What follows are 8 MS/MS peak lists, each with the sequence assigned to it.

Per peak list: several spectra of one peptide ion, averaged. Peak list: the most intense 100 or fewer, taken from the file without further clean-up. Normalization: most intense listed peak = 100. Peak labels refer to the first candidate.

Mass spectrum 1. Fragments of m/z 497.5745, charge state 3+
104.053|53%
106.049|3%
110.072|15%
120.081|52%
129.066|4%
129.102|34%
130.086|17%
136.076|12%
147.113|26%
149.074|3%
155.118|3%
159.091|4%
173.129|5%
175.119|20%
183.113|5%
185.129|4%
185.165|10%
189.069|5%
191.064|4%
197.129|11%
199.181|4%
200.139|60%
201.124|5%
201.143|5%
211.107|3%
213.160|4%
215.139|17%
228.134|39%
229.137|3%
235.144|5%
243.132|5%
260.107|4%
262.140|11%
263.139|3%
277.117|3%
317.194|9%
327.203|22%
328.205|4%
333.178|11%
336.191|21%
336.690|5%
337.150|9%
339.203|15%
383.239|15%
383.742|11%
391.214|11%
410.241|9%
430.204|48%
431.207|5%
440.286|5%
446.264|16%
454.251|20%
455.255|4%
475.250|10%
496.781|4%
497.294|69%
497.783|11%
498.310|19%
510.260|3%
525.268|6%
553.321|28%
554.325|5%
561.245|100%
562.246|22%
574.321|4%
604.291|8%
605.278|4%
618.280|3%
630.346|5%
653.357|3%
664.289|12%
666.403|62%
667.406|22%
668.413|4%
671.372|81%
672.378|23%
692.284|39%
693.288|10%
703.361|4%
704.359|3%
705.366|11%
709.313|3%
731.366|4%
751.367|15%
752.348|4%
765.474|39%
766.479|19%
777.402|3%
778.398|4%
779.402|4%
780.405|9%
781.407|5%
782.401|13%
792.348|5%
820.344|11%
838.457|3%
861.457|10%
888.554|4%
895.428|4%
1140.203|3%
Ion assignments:
* 147.113 = y1 +K
* 262.140 = y2 +D
* 333.178 = y3 +A
* 446.264 = y4 +L
* 574.321 = y5 +Q
* 671.372 = y6 +P
* 336.191 = y6++
* 430.204 = b4
* 561.245 = b5 +M
* 692.284 = b6 +M
* 820.344 = b7 +Q
* 129.102 = y1-H2O
* 130.086 = y1-NH3
* 653.357 = y6-H2O
* 782.401 = y7-NH3
* 391.214 = y7-H2O++
* 664.289 = b12-NH3++
* 792.348 = a7
* 339.203 = int. PQL
* 410.241 = int. PQLA
* 525.268 = int. PQLAD
* 104.053 = Imm-M
* 263.139 = y2 isotope
* 336.690 = y6++ isotope
* 431.207 = b4 isotope
* 562.246 = b5 isotope
* 672.378 = y6 isotope
* 693.288 = b6 isotope
Peptide call: RTGN(deam)MMQPQLADK
Confidence: firm
Also possible: none in contention

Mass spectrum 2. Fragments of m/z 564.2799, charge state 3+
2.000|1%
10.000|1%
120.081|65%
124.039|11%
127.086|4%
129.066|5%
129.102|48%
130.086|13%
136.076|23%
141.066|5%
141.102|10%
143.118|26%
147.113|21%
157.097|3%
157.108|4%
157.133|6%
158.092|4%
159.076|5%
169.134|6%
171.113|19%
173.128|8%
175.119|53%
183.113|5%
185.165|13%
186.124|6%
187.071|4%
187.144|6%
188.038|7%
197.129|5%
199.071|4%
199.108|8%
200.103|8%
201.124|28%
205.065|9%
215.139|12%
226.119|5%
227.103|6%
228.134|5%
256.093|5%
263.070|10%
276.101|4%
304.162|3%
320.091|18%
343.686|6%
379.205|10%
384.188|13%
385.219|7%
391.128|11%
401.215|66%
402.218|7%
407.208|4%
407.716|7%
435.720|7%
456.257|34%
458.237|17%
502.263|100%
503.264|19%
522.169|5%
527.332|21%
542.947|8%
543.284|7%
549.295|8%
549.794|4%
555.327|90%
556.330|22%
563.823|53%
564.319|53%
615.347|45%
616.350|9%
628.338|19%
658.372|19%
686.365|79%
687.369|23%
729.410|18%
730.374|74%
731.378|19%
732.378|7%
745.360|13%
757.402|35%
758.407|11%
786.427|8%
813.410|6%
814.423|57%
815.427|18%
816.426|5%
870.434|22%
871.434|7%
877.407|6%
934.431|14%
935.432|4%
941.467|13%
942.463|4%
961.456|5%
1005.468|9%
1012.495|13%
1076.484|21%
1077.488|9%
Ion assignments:
* 175.119 = y1 +R
* 304.162 = y2 +E
* 401.215 = y3 +P
* 502.263 = y4 +T
* 615.347 = y5 +I
* 730.374 = y6 +D
* 877.407 = y7 +M(ox)
* 934.431 = y8 +G
* 1005.468 = y9 +A
* 385.219 = b3 +RVE
* 456.257 = b4 +A
* 555.327 = b5 +V
* 686.365 = b6 +M
* 343.686 = b6++
* 757.402 = b7 +A
* 379.205 = b7++
* 814.423 = b8 +G
* 407.716 = b8++
* 961.456 = b9 +M(ox)
* 1076.484 = b10 +D
* 157.108 = y1-H2O
* 158.092 = y1-NH3
* 384.188 = y3-NH3
* 813.410 = y7-CH4SO
* 870.434 = y8-CH4SO
* 941.467 = y9-CH4SO
* 120.081 = b2-NH3++
* 1012.495 = b10-CH4SO
* 527.332 = a5
* 658.372 = a6
* 729.410 = a7
* 786.427 = a8
* 542.947 = p-CH4SO+++
* 129.066 = int. AG
* 143.118 = int. AV-CO
* 171.113 = int. AV
* 187.144 = int. IT-CO
* 197.129 = int. IT-H2O
* 199.108 = int. TP
* 205.065 = int. GM(ox)
* 215.139 = int. IT
* 227.103 = int. PE
* 263.070 = int. M(ox)D
* 276.101 = int. AGM(ox)
* 320.091 = int. GM(ox)D
* 391.128 = int. AGM(ox)D
* 402.218 = y3 isotope
* 503.264 = y4 isotope
* 543.284 = p-CH4SO+++ isotope
* 556.330 = b5 isotope
* 616.350 = y5 isotope
* 687.369 = b6 isotope
* 731.378 = y6 isotope
* 732.378 = y6 2nd isotope
* 758.407 = b7 isotope
* 815.427 = b8 isotope
* 816.426 = b8 2nd isotope
* 871.434 = y8-CH4SO isotope
* 935.432 = y8 isotope
* 942.463 = y9-CH4SO isotope
* 1077.488 = b10 isotope
Peptide call: RVEAVMAGM(ox)DITPER
Confidence: firm
Also possible: none in contention

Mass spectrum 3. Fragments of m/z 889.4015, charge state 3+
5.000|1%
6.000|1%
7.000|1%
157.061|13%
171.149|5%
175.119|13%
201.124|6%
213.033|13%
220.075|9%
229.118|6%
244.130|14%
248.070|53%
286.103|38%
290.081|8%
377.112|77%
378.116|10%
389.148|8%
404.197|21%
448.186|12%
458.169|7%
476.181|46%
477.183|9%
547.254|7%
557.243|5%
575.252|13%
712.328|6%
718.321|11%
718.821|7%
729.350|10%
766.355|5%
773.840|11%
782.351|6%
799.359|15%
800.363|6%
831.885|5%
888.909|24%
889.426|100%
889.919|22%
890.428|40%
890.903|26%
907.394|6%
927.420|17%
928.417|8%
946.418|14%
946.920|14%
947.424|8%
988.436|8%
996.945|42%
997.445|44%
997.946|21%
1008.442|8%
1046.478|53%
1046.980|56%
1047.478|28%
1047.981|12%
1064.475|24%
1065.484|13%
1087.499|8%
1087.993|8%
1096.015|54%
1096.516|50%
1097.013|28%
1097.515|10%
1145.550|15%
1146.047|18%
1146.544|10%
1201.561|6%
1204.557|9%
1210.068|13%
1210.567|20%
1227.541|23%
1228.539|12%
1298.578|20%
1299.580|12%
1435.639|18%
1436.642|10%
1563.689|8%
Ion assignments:
* 175.119 = y1 +R
* 712.328 = y6
* 799.359 = y7 +S
* 927.420 = y8 +Q
* 1064.475 = y9 +H
* 1227.541 = y10 +Y
* 1298.578 = y11 +A
* 1435.639 = y12 +H
* 718.321 = y12++
* 1563.689 = y13 +Q
* 782.351 = y13++
* 831.885 = y14++ +V
* 946.418 = y16++ +DN
* 996.945 = y17++ +T
* 1046.478 = y18++ +V
* 1096.015 = y19++ +V
* 1145.550 = y20++ +V
* 1210.068 = y21++ +E
* 248.070 = b2 +SC(cam)
* 377.112 = b3 +E
* 476.181 = b4 +V
* 575.252 = b5 +V
* 773.840 = y13-NH3++
* 988.436 = y17-NH3++
* 1087.499 = y19-NH3++
* 1201.561 = y21-NH3++
* 458.169 = b4-H2O
* 557.243 = b5-H2O
* 220.075 = a2
* 448.186 = a4
* 547.254 = a5
* 201.124 = int. VT
* 229.118 = int. EV
* 290.081 = int. C(cam)E
* 389.148 = int. C(cam)EV
* 378.116 = b3 isotope
* 477.183 = b4 isotope
* 718.821 = y12++ isotope
* 800.363 = y7 isotope
* 928.417 = y8 isotope
* 946.920 = y16++ isotope
* 947.424 = y16++ 2nd isotope
* 997.445 = y17++ isotope
* 997.946 = y17++ 2nd isotope
* 1046.980 = y18++ isotope
* 1047.478 = y18++ 2nd isotope
* 1047.981 = y18++ 3rd isotope
* 1065.484 = y9 isotope
* 1087.993 = y19-NH3++ isotope
* 1096.516 = y19++ isotope
* 1097.013 = y19++ 2nd isotope
* 1097.515 = y19++ 3rd isotope
* 1146.047 = y20++ isotope
* 1146.544 = y20++ 2nd isotope
* 1210.567 = y21++ isotope
* 1228.539 = y10 isotope
* 1299.580 = y11 isotope
* 1436.642 = y12 isotope
Peptide call: SC(cam)EVVVTDNVQHAYHQSSFSSER
Confidence: firm
Also possible: none in contention

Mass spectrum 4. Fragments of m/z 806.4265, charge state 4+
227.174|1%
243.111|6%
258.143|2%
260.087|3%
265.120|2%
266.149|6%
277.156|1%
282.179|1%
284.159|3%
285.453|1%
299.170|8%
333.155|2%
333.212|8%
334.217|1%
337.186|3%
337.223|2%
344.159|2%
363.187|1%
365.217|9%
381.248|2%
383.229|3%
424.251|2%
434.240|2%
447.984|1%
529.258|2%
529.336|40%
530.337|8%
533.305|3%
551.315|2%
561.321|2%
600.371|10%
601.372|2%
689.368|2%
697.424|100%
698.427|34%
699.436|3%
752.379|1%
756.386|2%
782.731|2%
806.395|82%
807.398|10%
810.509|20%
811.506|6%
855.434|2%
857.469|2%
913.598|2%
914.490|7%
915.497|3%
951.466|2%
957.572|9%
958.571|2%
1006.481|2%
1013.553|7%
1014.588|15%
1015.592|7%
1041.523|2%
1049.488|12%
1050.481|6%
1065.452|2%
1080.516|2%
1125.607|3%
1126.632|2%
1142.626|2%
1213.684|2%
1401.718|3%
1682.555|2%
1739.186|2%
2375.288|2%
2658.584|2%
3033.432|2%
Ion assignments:
* 333.212 = y3 +SVK
* 529.336 = y5 +PV
* 600.371 = y6 +A
* 697.424 = y7 +P
* 810.509 = y8 +L
* 957.572 = y9 +F
* 1014.588 = y10 +G
* 1142.626 = y11 +Q
* 1401.718 = y14 +SGD
* 561.321 = b4
* 689.368 = b5 +Q
* 1049.488 = b8 +MND
* 1125.607 = y11-NH3
* 258.143 = int. ISG
* 260.087 = int. SGD
* 266.149 = int. PAP
* 282.179 = int. LPA
* 284.159 = int. PVS
* 333.155 = int. QGF
* 365.217 = int. PAPV
* 383.229 = int. PVSV
* 551.315 = int. PAPVSV
* 334.217 = y3 isotope
* 530.337 = y5 isotope
* 601.372 = y6 isotope
* 698.427 = y7 isotope
* 699.436 = y7 2nd isotope
* 811.506 = y8 isotope
* 958.571 = y9 isotope
* 1015.592 = y10 isotope
* 1050.481 = b8 isotope
Peptide call: RYQLQMNDGRPLHVISGDQGFLPAPVSVK
Confidence: good
Also possible: none in contention

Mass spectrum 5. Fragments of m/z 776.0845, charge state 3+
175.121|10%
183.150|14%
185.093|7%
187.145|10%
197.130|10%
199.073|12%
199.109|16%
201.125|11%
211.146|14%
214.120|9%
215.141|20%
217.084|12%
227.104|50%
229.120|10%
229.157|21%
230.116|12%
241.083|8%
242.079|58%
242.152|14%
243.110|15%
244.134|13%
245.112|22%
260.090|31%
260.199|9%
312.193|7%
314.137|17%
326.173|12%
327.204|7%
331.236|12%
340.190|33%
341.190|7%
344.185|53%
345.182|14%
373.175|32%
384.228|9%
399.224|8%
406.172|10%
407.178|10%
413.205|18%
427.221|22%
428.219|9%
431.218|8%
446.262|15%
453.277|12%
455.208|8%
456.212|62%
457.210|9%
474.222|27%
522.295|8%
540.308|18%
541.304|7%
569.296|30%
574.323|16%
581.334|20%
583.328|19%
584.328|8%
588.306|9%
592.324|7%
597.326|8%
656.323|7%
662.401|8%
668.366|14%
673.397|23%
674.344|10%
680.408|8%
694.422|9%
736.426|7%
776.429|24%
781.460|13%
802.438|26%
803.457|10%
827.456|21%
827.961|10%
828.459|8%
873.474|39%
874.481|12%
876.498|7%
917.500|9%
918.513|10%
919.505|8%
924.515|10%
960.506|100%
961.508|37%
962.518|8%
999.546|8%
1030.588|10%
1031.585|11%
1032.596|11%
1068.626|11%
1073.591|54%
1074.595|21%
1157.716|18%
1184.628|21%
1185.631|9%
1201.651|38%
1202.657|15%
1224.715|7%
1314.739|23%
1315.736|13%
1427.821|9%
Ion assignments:
* 260.199 = y2 +LK
* 331.236 = y3 +A
* 446.262 = y4 +D
* 574.323 = y5 +Q
* 673.397 = y6 +V
* 802.438 = y7 +E
* 873.474 = y8 +A
* 960.506 = y9 +S
* 1073.591 = y10 +I
* 1201.651 = y11 +Q
* 1314.739 = y12 +L
* 1427.821 = y13 +L
* 827.456 = y15++ +PE
* 1184.628 = y11-NH3
* 592.324 = y11-H2O++
* 918.513 = y17-H2O++
* 241.083 = b2-H2O
* 344.185 = a3
* 314.137 = int. SPE
* 340.190 = int. PEL
* 399.224 = int. TLSP
* 427.221 = int. LSPE
* 428.219 = int. AEVQ
* 453.277 = int. PELL
* 581.334 = int. PELLQ
* 694.422 = int. PELLQI
* 341.190 = int. PEL isotope
* 345.182 = a3 isotope
* 827.961 = y15++ isotope
* 828.459 = y15++ 2nd isotope
* 874.481 = y8 isotope
* 961.508 = y9 isotope
* 962.518 = y9 2nd isotope
* 1074.595 = y10 isotope
* 1185.631 = y11-NH3 isotope
* 1202.657 = y11 isotope
* 1315.736 = y12 isotope
Peptide call: (ac)-SELTLSPELLQISAEVQDALK
Confidence: firm
Also possible: none in contention

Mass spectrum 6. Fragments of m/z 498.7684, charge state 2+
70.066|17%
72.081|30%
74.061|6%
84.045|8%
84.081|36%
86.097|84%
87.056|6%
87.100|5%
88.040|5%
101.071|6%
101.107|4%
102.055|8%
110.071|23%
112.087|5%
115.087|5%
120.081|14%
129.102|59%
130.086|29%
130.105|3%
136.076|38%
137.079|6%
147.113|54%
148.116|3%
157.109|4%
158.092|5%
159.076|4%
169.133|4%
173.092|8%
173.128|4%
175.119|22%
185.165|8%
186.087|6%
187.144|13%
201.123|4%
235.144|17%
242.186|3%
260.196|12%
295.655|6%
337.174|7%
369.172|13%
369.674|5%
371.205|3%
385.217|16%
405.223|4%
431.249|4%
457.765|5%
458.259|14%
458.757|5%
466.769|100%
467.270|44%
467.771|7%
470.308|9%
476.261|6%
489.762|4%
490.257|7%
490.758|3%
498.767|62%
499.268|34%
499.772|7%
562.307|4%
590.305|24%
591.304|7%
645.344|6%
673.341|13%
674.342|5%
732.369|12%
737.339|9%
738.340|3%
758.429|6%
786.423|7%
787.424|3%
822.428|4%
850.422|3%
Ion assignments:
* 147.113 = y1 +K
* 260.196 = y2 +L
* 405.223 = b3 +RTF
* 476.261 = b4 +A
* 590.305 = b5 +N
* 295.655 = b5++
* 737.339 = b6 +M(ox)
* 369.172 = b6++
* 850.422 = b7 +L
* 129.102 = y1-H2O
* 130.086 = y1-NH3
* 242.186 = y2-H2O
* 673.341 = b6-CH4SO
* 786.423 = b7-CH4SO
* 562.307 = a5
* 822.428 = a7
* 466.769 = p-CH4SO++
* 489.762 = p-H2O++
* 490.257 = p-NH3++
* 498.767 = p++
* 74.061 = Imm-T
* 84.081 = Imm-K-NH3
* 86.097 = Imm-L/I
* 87.056 = Imm-N
* 101.107 = Imm-K
* 112.087 = Imm-R-NH3
* 120.081 = Imm-F
* 87.100 = Imm-L/I isotope
* 130.105 = y1-H2O isotope
* 148.116 = y1 isotope
* 369.674 = b6++ isotope
* 467.270 = p-CH4SO++ isotope
* 467.771 = p-CH4SO++ 2nd isotope
* 490.758 = p-NH3++ isotope
* 499.268 = p++ isotope
* 499.772 = p++ 2nd isotope
* 591.304 = b5 isotope
* 674.342 = b6-CH4SO isotope
* 738.340 = b6 isotope
* 787.424 = b7-CH4SO isotope
Peptide call: RTFANM(ox)LK
Confidence: firm
Also possible: none in contention

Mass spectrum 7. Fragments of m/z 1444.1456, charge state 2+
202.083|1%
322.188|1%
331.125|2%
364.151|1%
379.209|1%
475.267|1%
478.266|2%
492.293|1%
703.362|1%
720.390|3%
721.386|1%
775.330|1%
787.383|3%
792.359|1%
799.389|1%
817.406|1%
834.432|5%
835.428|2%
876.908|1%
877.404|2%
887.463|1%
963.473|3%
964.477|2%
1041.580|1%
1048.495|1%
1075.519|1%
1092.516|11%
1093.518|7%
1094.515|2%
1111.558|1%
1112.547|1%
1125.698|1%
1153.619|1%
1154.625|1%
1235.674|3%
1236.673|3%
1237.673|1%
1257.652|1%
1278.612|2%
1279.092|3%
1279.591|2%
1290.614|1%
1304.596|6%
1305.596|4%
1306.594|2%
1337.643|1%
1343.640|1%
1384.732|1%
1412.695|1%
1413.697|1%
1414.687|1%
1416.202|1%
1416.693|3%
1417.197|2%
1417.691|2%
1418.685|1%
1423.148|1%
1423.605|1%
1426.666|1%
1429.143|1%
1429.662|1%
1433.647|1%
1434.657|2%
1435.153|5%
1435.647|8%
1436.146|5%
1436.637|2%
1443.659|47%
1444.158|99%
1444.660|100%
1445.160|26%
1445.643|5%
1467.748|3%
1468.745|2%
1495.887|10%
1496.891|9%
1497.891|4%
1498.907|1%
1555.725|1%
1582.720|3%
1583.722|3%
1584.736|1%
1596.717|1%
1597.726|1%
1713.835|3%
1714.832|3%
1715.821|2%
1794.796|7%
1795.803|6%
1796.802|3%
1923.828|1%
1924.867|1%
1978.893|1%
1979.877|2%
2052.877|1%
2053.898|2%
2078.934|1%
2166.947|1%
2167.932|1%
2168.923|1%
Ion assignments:
* 322.188 = y2 +FR
* 379.209 = y3 +G
* 492.293 = y4 +L
* 720.390 = y6 +PM
* 834.432 = y7 +N
* 963.473 = y8 +E
* 1092.516 = y9 +E
* 1304.596 = y11 +PD
* 1433.647 = y12 +E
* 1596.717 = y13 +Y
* 876.908 = y14++ +R
* 1279.092 = y22++
* 202.083 = b2 +SN
* 331.125 = b3 +E
* 792.359 = b14++
* 2053.898 = b18
* 475.267 = y4-NH3
* 703.362 = y6-NH3
* 817.406 = y7-NH3
* 1978.893 = y17-NH3
* 775.330 = b7-H2O
* 1435.153 = p-H2O++
* 1444.158 = p++
* 364.151 = int. EYA
* 721.386 = y6 isotope
* 835.428 = y7 isotope
* 877.404 = y14++ isotope
* 964.477 = y8 isotope
* 1093.518 = y9 isotope
* 1094.515 = y9 2nd isotope
* 1279.591 = y22++ isotope
* 1305.596 = y11 isotope
* 1306.594 = y11 2nd isotope
* 1435.647 = p-H2O++ isotope
* 1436.146 = p-H2O++ 2nd isotope
* 1436.637 = p-H2O++ 3rd isotope
* 1444.660 = p++ isotope
* 1445.160 = p++ 2nd isotope
* 1445.643 = p++ 3rd isotope
* 1597.726 = y13 isotope
* 1979.877 = y17-NH3 isotope
Peptide call: SNEYAN(deam)LVGGERYEPDEENPMLGFR
Confidence: firm
Also possible: none in contention

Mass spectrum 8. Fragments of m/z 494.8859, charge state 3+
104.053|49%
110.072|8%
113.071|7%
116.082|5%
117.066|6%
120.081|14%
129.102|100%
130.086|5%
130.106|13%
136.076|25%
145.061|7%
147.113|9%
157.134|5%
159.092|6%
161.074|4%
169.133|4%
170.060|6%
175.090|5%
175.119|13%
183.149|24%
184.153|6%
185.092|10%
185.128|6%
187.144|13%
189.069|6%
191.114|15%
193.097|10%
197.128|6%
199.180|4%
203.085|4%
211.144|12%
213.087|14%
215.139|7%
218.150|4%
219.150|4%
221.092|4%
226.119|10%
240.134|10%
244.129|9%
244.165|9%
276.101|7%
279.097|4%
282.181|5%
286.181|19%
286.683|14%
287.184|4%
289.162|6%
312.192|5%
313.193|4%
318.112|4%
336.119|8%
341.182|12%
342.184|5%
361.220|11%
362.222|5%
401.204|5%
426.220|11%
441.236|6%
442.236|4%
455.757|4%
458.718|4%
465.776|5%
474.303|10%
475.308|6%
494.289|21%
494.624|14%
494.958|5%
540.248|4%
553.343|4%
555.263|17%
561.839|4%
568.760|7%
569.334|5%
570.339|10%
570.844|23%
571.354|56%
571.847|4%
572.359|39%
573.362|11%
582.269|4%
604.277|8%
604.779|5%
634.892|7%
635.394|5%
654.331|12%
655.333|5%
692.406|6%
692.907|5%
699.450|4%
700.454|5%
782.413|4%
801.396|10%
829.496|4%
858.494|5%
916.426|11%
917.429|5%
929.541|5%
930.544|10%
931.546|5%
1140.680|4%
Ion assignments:
* 175.119 = y1 +R
* 289.162 = y2 +N
* 426.220 = y3 +H
* 555.263 = y4 +E
* 654.331 = y5 +V
* 801.396 = y6 +F
* 401.204 = y6++
* 916.426 = y7 +D
* 458.718 = y7++
* 540.248 = y8++ +Y
* 568.760 = y9++ +G
* 604.277 = y10++ +A
* 145.061 = b2 +SG
* 276.101 = b3 +M
* 117.066 = a2
* 336.119 = int. GYD
* 104.053 = Imm-M
* 110.072 = Imm-H
* 120.081 = Imm-F
* 136.076 = Imm-Y
* 604.779 = y10++ isotope
* 655.333 = y5 isotope
* 917.429 = y7 isotope
Peptide call: SGMAGYDFVEHNR
Confidence: firm
Also possible: none in contention

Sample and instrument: Taxonomy: Escherichia coli. Ions fragmented via HCD.